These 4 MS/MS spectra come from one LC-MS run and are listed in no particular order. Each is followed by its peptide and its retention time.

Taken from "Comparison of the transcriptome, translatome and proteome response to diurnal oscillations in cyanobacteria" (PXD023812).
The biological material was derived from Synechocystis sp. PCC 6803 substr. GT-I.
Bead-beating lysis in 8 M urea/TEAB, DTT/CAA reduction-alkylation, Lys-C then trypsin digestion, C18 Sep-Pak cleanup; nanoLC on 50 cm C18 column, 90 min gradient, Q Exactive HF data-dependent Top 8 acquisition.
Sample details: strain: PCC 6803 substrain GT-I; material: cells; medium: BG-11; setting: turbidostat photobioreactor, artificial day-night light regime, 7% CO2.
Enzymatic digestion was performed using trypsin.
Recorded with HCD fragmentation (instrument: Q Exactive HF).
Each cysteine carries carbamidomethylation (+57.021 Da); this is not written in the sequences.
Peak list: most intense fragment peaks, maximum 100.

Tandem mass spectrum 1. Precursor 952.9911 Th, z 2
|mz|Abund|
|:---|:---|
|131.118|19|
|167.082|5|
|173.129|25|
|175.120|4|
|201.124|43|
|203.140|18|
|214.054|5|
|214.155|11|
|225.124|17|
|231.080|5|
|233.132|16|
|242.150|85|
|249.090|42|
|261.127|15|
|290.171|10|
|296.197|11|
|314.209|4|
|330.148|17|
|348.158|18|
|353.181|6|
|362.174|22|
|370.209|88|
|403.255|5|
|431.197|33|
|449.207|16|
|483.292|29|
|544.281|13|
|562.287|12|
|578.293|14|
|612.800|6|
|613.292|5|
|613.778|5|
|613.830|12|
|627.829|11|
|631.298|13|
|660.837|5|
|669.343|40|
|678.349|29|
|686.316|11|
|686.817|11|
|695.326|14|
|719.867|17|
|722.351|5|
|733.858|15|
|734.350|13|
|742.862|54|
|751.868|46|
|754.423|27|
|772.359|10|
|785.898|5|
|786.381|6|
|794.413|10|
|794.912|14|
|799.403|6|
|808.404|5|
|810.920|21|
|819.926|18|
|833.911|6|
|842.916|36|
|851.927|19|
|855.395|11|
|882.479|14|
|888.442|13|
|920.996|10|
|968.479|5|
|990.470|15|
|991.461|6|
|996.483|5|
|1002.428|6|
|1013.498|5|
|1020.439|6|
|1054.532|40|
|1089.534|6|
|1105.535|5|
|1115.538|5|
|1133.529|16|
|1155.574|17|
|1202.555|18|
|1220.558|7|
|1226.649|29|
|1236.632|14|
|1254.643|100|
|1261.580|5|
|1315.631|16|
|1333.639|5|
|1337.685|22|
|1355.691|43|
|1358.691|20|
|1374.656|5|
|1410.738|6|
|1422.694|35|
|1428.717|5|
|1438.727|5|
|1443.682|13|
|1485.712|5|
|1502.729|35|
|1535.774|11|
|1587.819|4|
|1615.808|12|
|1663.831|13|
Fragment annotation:
203.140,y2 +LA
290.171,y3 +S
403.255,y4 +I
1422.694,y13
1535.774,y14 +I
1663.831,y15 +Q
242.150,b2 +LQ
370.209,b3 +Q
483.292,b4 +I
754.423,b6 +N[+0.9840]R
882.479,b7 +Q
1054.532,b9 +GD
1155.574,b10 +T
578.293,b10++
1254.643,b11 +V
627.829,b11++
1355.691,b12 +T
678.349,b12++
1502.729,b13 +M[+15.9949]
751.868,b13++
1615.808,b14 +I
808.404,b14++
851.927,b15++ +S
1358.691,y13-CH4SO
225.124,b2-NH3
353.181,b3-NH3
1236.632,b11-H2O
1337.685,b12-H2O
669.343,b12-H2O++
1438.727,b13-CH4SO
1485.712,b13-NH3
742.862,b13-H2O++
799.403,b14-H2O++
842.916,b15-H2O++
214.155,a2
1226.649,a11
1587.819,a14
920.996,prec-CH4SO++
173.129,internal-TV-CO
201.124,internal-TV
231.080,internal-TM[+15.9949]-H2O
233.132,internal-M[+15.9949]I-CO
249.090,internal-TM[+15.9949]
261.127,internal-M[+15.9949]I
296.197,internal-ISL-H2O
314.209,internal-ISL
330.148,internal-VTM[+15.9949]-H2O
348.158,internal-VTM[+15.9949]
362.174,internal-TM[+15.9949]I
449.207,internal-TVTM[+15.9949]
Top hit: LQQIN[+0.9840]RQGDTVTM[+15.9949]ISLA, 95%
Recorded at 44.1 min

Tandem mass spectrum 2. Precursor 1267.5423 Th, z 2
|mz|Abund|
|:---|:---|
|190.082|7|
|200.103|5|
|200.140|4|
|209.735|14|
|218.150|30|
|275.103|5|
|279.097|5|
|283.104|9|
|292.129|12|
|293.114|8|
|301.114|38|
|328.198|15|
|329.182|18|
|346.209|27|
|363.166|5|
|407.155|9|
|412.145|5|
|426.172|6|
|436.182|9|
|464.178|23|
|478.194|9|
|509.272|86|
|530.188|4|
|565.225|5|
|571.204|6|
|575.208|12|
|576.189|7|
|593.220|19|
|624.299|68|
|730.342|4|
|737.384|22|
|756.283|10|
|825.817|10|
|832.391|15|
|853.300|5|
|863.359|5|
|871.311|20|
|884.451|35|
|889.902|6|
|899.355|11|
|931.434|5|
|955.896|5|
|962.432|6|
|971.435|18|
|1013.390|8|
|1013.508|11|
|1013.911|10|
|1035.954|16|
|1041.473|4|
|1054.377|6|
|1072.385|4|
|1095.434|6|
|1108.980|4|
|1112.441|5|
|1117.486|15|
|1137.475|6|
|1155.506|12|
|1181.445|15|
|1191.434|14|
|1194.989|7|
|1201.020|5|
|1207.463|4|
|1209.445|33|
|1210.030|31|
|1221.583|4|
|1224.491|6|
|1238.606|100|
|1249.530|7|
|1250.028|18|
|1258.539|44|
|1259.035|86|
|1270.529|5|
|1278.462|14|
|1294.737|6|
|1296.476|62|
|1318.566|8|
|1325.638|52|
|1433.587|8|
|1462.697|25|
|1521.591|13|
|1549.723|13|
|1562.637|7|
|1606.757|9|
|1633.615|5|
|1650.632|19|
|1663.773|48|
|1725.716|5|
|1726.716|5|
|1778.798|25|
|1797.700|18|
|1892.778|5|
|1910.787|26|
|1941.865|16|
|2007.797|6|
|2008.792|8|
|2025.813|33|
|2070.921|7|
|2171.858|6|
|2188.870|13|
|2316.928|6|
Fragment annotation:
218.150,y2 +AK
346.209,y3 +Q
509.272,y4 +Y
624.299,y5 +D
737.384,y6 +I
884.451,y7 +F
1238.606,y10 +PQE
1325.638,y11 +S
1462.697,y12 +H
1549.723,y13 +S
1606.757,y14 +G
1663.773,y15 +G
832.391,y15++
1778.798,y16 +D
889.902,y16++
1941.865,y17 +Y
971.435,y17++
2070.921,y18 +E
1035.954,y18++
1117.486,y19++ +Y
1210.030,y21++ +GQ
301.114,b3 +N[+0.9840]GQ
464.178,b4 +Y
593.220,b5 +E
756.283,b6 +Y
871.311,b7 +D
1072.385,b10 +GGS
1209.445,b11 +H
1296.476,b12 +S
1521.591,b14 +PQ
1650.632,b15 +E
825.817,b15++
1797.700,b16 +F
899.355,b16++
1910.787,b17 +I
955.896,b17++
2025.813,b18 +D
2188.870,b19 +Y
2316.928,b20 +Q
200.140,y2-H2O
328.198,y3-H2O
329.182,y3-NH3
1221.583,y10-NH3
962.432,y17-H2O++
1108.980,y19-NH3++
1201.020,y21-H2O++
283.104,b3-H2O
575.208,b5-H2O
576.189,b5-NH3
853.300,b7-H2O
1054.377,b10-H2O
1191.434,b11-H2O
1278.462,b12-H2O
1633.615,b15-NH3
1892.778,b17-H2O
2007.797,b18-H2O
2008.792,b18-NH3
2171.858,b19-NH3
436.182,a4
565.225,a5
1181.445,a11
1258.539,prec-H2O++
1259.035,prec-NH3++
200.103,internal-QA
275.103,internal-YE-H2O
279.097,internal-YD
292.129,internal-QY
293.114,internal-YE
363.166,internal-YQA
407.155,internal-DYQ
478.194,internal-GQYE
571.204,internal-YEYD
730.342,internal-PQEFID
Top hit: N[+0.9840]GQYEYDGGSHSPQEFIDYQAK, 99%
Recorded at 41.7 min

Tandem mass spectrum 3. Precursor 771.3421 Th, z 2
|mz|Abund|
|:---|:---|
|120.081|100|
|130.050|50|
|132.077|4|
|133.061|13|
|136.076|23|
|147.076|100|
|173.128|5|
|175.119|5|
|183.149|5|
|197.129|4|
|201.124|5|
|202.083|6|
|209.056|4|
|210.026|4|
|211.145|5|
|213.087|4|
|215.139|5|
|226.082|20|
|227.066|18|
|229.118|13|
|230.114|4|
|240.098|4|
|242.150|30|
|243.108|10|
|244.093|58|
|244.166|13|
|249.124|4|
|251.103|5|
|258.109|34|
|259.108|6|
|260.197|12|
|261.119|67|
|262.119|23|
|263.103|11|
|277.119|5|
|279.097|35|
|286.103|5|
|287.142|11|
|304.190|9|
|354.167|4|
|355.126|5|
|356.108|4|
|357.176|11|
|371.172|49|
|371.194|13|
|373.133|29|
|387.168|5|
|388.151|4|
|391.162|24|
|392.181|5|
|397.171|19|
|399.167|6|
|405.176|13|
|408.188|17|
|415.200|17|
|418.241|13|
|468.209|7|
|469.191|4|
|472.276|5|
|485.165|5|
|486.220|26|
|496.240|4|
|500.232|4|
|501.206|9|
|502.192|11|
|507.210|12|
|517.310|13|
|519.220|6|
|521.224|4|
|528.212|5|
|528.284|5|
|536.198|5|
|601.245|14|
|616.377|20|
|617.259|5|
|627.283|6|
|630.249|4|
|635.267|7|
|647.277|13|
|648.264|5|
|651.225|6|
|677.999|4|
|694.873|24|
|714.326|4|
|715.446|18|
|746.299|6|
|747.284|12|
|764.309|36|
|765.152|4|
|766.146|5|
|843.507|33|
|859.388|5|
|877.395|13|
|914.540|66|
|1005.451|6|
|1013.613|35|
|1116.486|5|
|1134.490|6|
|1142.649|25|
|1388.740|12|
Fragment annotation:
147.076,y1 +Q
261.119,y2 +N
408.188,y3 +F
279.097,b2 +YD
392.181,b3 +I
507.210,b4 +N[+0.9840]
635.267,b5 +Q
764.309,b6 +E
877.395,b7 +I
1005.451,b8 +Q
1134.490,b9 +E
130.050,y1-NH3
243.108,y2-H2O
244.093,y2-NH3
391.162,y3-NH3
519.220,y4-H2O
647.277,y5-H2O
648.264,y5-NH3
617.259,b5-H2O
746.299,b6-H2O
747.284,b6-NH3
859.388,b7-H2O
1116.486,b9-H2O
251.103,a2
201.124,internal-DI-CO
229.118,internal-DI
230.114,internal-QE-CO
240.098,internal-QE-H2O
242.150,internal-IQ
249.124,internal-EF-CO
258.109,internal-QE
259.108,internal-EF-H2O
262.119,internal-FN
277.119,internal-EF
355.126,internal-N[+0.9840]QE-H2O
357.176,internal-IN[+0.9840]Q
371.194,internal-QEI
373.133,internal-N[+0.9840]QE
387.168,internal-QEF-H2O
405.176,internal-QEF
486.220,internal-IN[+0.9840]QE
500.232,internal-EIQE
120.081,Imm-F
136.076,Imm-Y
Top hit: YDIN[+0.9840]QEIQEFNQ, 98%
Recorded at 55.3 min

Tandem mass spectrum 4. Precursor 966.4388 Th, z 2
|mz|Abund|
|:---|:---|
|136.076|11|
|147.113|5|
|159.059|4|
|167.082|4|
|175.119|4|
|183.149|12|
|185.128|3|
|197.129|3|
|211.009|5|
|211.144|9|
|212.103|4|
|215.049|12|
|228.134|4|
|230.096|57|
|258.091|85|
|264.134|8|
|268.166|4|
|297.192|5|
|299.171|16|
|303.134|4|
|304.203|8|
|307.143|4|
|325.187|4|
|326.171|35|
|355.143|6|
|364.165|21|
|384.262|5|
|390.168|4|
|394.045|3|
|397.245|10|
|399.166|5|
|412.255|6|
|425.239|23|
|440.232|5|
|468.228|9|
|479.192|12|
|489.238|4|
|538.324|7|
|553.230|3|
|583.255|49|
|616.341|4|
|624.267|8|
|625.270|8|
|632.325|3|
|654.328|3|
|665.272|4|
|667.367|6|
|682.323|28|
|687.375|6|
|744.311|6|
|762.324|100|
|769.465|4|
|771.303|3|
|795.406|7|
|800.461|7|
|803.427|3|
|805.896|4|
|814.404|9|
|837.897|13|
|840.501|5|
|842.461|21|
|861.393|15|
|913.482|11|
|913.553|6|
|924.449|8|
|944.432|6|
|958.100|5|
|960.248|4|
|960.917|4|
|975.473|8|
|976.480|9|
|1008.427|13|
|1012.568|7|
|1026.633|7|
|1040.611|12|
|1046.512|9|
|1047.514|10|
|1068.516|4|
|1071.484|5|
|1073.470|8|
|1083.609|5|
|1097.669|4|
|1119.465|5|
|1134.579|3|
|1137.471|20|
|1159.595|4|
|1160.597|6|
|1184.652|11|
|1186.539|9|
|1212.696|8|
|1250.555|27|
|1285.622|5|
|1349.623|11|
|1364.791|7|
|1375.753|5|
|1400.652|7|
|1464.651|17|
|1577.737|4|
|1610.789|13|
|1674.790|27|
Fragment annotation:
147.113,y1 +K
307.143,y2 +C
364.165,y3 +G
479.192,y4 +D
665.272,y5 +W
762.324,y6 +P
861.393,y7 +V
1008.427,y8 +M[+15.9949]
1137.471,y9 +E
1250.555,y10 +L
1349.623,y11 +V
1464.651,y12 +D
1577.737,y13 +L
1674.790,y14 +P
837.897,y14++
258.091,b2 +[+26.0157]-AC
355.143,b3 +P
468.228,b4 +L
583.255,b5 +D
682.323,b6 +V
795.406,b7 +L
924.449,b8 +E
1071.484,b9 +M[+15.9949]
744.311,y6-H2O
944.432,y8-CH4SO
1073.470,y9-CH4SO
1119.465,y9-H2O
1285.622,y11-CH4SO
1400.652,y12-CH4SO
1610.789,y14-CH4SO
805.896,y14-CH4SO++
230.096,a2
440.232,a4
654.328,a6
183.149,internal-PL-CO
197.129,internal-VP
211.144,internal-PL
326.171,internal-PLD
390.168,internal-LEM[+15.9949]
399.166,internal-PWD
425.239,internal-PLDV
489.238,internal-VLEM[+15.9949]
538.324,internal-PLDVL
667.367,internal-PLDVLE
Top hit: [+26.0157]-ACPLDVLEM[+15.9949]VPWDGCK, 90%
Recorded at 68.5 min